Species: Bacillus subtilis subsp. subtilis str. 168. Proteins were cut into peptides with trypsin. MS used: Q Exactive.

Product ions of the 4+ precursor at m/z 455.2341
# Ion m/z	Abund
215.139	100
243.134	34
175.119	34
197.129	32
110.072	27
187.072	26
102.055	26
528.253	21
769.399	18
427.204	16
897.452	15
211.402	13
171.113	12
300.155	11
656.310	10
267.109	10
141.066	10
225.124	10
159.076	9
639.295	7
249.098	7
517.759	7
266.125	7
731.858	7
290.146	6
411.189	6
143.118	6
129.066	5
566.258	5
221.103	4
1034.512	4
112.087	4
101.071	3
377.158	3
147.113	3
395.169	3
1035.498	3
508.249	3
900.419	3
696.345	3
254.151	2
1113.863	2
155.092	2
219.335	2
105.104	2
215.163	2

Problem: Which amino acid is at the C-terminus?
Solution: Arginine, symbol R.

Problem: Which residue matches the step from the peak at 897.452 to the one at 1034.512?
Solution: Here the gap is 137.060, a match for histidine (H) with its residue mass of 137.059.

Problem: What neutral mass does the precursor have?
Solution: It is 1816.907 Da, since (m/z − 1.00728) × 4 gives that value.

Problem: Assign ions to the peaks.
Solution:
mz,ion
175.119,y1
290.146,y2
427.204,y3
528.253,y4
656.310,y5
769.399,y6
897.452,y7
1034.512,y8
517.759,y8++
731.858,y12++
243.134,b2
225.124,b2-H2O
215.139,a2
143.118,int. LG-CO
159.076,int. GE-CO
171.113,int. LG
187.072,int. GE
249.098,int. EH-H2O
266.125,int. HQ
267.109,int. EH
300.155,int. ELG
377.158,int. EHQ-H2O
395.169,int. EHQ
508.249,int. IEHQ
101.071,Q immonium
102.055,E immonium
110.072,H immonium
112.087,R-NH3 immonium

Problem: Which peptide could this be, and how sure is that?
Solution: IELGEIEHQLQTHDR
Match confidence: almost certain, 99%

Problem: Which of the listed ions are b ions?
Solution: b2.

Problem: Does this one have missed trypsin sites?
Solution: There are none.

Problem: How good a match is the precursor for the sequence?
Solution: Calculated m/z 455.2340 implies an error of +0.3 ppm.

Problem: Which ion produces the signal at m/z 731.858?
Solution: The peak at m/z 731.858 is assigned to y12++, which represents the last 12 residues (GEIEHQLQTHDR), charge 2+.